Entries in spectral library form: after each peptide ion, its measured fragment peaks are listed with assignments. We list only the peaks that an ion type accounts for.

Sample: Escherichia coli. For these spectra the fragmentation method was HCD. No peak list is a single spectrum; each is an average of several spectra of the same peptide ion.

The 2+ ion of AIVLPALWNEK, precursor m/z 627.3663
102.055[7.44] "immonium E";
129.102[12.66] "y1-18";
130.086[5.76] "y1-17";
141.102[9.23] "internal-PA-28";
147.113[11.61] "y1";
157.134[62.45] "a2";
159.092[3.58] "immonium W";
169.097[17.71] "internal-PA";
185.128[100.00] "b2";
284.197[73.97] "b3";
390.198[13.02] "y3";
429.230[17.64] "y7(2+)";
468.260[4.58] "internal-PALW";
576.277[16.27] "y4";
582.303[3.61] "internal-PALWN";
689.361[11.82] "y5";
711.346[6.06] "internal-PALWNE";
760.399[8.09] "y6";
840.427[5.34] "y7-17";
857.451[74.02] "y7";
970.536[12.77] "y8";
1069.604[8.80] "y9"
Match confidence: 99%

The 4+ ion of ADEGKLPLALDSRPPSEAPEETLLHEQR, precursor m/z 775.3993
102.055[29.33] "immonium E";
110.072[44.94] "immonium H";
175.119[77.76] "y1";
186.124[45.32] "internal-GK";
187.071[40.80] "b2";
215.139[24.63] "internal-TL";
282.181[24.51] "internal-PLA";
285.143[30.06] "y4(2+)";
303.177[47.43] "y2";
341.685[22.38] "y5(2+)";
432.220[34.43] "y3";
448.750[22.09] "y7(2+)";
501.230[48.60] "b5";
569.279[95.37] "y4";
596.302[34.90] "b6-18";
614.315[85.96] "b6";
626.321[52.11] "y10(2+)";
659.334[52.29] "y17(3+)";
682.365[77.72] "y5";
795.446[24.51] "y6";
829.094[100.00] "y22(3+)";
896.500[27.25] "y7";
924.478[62.92] "b18(2+)";
988.497[29.61] "y17(2+)";
1046.003[27.43] "y18(2+)";
1102.549[45.39] "y19(2+)";
1138.070[68.77] "y20(2+)";
1194.603[24.44] "y21(2+)";
1195.123[35.32] "y21(2+) M+1"
Match confidence: 99%

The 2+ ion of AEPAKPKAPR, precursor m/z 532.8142
102.055[4.12] "immonium E";
173.092[11.49] "a2";
175.119[1.78] "y1";
201.087[10.05] "b2";
272.171[1.61] "y2";
298.138[1.97] "b3";
343.209[1.42] "y3";
348.730[6.51] "y6(2+)";
369.176[2.13] "b4";
384.248[1.65] "y7(2+)";
432.774[100.00] "y8(2+)";
488.290[4.33] "y9-18(2+)";
497.297[2.25] "y9(2+)";
568.356[46.02] "y5";
696.450[6.21] "y6";
767.490[4.43] "y7";
864.541[21.40] "y8"
Match confidence: 99%